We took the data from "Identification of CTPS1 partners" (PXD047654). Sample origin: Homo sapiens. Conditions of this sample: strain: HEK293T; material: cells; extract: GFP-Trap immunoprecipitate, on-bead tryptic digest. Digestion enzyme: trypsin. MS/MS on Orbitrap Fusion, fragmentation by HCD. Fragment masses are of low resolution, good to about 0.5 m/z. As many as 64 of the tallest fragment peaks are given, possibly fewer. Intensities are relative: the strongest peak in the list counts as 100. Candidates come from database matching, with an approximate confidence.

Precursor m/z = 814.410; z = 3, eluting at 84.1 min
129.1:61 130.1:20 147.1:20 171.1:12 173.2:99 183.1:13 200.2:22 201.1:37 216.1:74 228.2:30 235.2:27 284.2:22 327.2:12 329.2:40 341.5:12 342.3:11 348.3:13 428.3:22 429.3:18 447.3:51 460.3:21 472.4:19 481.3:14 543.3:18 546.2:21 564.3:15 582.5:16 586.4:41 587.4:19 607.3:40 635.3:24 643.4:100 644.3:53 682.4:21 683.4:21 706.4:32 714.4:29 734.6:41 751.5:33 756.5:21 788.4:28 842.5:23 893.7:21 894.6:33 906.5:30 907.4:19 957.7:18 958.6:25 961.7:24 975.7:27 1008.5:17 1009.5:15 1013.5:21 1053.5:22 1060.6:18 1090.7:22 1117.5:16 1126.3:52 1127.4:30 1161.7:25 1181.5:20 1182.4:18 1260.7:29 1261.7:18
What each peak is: y1 = 147.1; y4 = 460.3; y5 = 607.3; y6 = 706.4; y8 = 1053.5; y9 = 1181.5; b2 = 201.1; b3 = 329.2; b4 = 428.3; b9 = 975.7; b10 = 1090.7; b10++ = 546.2; b12 = 1260.7; y1-H2O = 129.1; y2-H2O = 200.2; y7-H2O = 906.5; b2-H2O = 183.1; a2 = 173.2; b11 or y20-H2O++ = 1161.7; y9 13C = 1182.4; b12 13C = 1261.7
Proposed sequence: TVQVVPHITDAVQEW(+31.99)VM(+15.99)NQAK, probability 0.90
Molecular formula: C106H169N29O35S
Cleavages seen: 11 of 20
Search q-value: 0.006
From protein: CTP synthase 2 (CTPS2, Q9NRF8)
Measured neutral mass: 2440.208 Da